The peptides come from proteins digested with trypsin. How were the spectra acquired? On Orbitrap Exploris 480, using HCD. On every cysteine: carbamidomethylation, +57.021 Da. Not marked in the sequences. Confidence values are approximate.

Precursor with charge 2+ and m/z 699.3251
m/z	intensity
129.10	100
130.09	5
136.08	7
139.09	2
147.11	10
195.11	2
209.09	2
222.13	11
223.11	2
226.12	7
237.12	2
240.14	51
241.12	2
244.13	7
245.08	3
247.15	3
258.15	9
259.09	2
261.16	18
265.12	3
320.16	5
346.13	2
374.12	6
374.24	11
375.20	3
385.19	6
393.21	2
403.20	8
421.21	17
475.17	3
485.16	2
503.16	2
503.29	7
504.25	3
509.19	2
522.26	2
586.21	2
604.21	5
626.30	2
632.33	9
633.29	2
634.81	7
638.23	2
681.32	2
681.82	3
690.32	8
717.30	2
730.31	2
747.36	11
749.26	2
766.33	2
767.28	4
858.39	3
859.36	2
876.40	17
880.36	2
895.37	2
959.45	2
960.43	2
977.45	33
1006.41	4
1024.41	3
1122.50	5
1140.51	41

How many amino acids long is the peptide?
Its length is 11 residues.

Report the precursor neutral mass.
Take the m/z, subtract 1.00728, multiply what remains by 2, and you get 1396.636 Da.

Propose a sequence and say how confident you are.
EKYTEDEELNK (prob. 99%)

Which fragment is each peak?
{"y1-H2O": 129.10, "b2-H2O": 240.14, "y9": 1140.51, "y8": 977.45, "y2": 261.16, "b3": 421.21, "y7": 876.40, "y6": 747.36, "y3": 374.24, "y1": 147.11, "y5": 632.33, "b2": 258.15, "b3-H2O": 403.20, "prec-H2O 2+": 690.32, "imm Y": 136.08, "y4": 503.29, "y2-NH3": 244.13, "y10 2+": 634.81, "int. EDE": 374.12, "y1-NH3": 130.09, "y9-H2O": 1122.50, "b8-H2O": 1006.41, "b4-H2O": 504.25, "b8": 1024.41, "int. TEDE": 475.17, "int. ED": 245.08, "y7-H2O": 858.39, "int. YT": 265.12, "int. YT-CO": 237.12, "a3": 393.21, "b7": 895.37, "int. EDEE": 503.16, "int. TED": 346.13, "b2-NH3": 241.12, "int. YTED": 509.19, "int. EE": 259.09, "b4": 522.26, "y10-NH3 2+": 626.30, "b6": 766.33, "b5-H2O": 633.29}

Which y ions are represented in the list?
y1, y2, y3, y4, y5, y6, y7, y8, y9 and y10.

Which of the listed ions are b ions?
b2, b3, b4, b6, b7 and b8.

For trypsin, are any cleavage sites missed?
missed=1; after K2.